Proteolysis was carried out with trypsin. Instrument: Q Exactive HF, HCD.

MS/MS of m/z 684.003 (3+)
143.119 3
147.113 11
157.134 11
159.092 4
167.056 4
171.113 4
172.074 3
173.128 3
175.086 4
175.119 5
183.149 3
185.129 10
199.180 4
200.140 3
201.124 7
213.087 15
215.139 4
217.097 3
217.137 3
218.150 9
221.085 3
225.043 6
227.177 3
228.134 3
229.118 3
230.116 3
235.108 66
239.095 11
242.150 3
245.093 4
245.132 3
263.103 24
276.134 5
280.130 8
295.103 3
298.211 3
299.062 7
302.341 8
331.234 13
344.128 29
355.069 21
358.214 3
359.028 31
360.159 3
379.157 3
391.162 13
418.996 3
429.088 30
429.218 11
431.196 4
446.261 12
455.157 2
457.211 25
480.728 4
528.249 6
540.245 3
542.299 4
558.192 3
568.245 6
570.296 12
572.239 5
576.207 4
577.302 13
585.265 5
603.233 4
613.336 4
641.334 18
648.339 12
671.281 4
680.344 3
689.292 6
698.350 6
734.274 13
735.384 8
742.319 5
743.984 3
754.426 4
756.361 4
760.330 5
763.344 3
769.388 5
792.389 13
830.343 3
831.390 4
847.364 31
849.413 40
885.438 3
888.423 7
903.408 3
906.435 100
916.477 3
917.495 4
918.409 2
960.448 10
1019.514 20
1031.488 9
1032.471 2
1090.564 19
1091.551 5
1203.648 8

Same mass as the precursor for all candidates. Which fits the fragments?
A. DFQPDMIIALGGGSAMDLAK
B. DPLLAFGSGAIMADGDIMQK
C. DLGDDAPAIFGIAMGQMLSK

A

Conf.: 99%
Annotated peaks: internal LG-CO = 143.12 | y1 = 147.11 | internal IA-CO = 157.13 | internal LG = 171.11 | internal GGG = 172.07 | internal IA = 185.13 | internal II-CO = 199.18 | y2-H2O = 200.14 | y2-NH3 = 201.12 | internal PD = 213.09 | internal MI-CO = 217.14 | y2 = 218.15 | internal II = 227.18 | internal LGG = 228.13 | internal DL = 229.12 | a2 = 235.11 | internal ALG = 242.15 | b2-H2O = 245.09 | internal MI = 245.13 | b2 = 263.10 | internal FQ = 276.13 | internal IIA = 298.21 | y3 = 331.23 | internal PDM = 344.13 | internal MII = 358.21 | internal DMI = 360.16 | b3 = 391.16 | internal AMDL = 431.20 | y4 = 446.26 | internal PDMI = 457.21 | internal PDMII = 570.30 | y5 = 577.30 | internal PDMIIA = 641.33 | y6 = 648.34 | b6 = 734.27 | y8 = 792.39 | b7-NH3 = 830.34 | b7 = 847.36 | y9 = 849.41 | y10-H2O = 888.42 | y10 = 906.44 | b8 = 960.45 | y11 = 1019.51 | b9 = 1031.49 | y12 = 1090.56 | y13 = 1203.65